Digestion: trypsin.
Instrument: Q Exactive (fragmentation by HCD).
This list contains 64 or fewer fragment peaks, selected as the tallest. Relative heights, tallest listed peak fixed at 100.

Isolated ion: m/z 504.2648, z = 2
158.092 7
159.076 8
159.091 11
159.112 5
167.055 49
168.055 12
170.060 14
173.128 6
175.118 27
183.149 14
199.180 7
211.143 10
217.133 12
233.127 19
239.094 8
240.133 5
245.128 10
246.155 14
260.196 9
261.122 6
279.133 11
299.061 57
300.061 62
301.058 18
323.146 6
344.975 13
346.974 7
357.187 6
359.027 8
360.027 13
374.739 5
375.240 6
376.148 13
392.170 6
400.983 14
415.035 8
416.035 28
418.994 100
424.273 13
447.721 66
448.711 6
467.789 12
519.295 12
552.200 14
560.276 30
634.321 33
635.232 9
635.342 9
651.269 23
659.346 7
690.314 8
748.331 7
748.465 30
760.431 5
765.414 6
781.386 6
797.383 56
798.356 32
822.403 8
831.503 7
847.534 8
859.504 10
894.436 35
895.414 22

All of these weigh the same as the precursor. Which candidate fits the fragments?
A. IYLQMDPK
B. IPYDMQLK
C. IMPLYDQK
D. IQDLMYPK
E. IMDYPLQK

It is B, IPYDMQLK.

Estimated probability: 99%
Annotated peaks: 183.149 is a2, 211.143 is b2, 260.196 is y2, 376.148 is int PYD, 447.721 is y7(2+), 519.295 is y4, 634.321 is y5, 748.331 is b6, 797.383 is y6, 894.436 is y7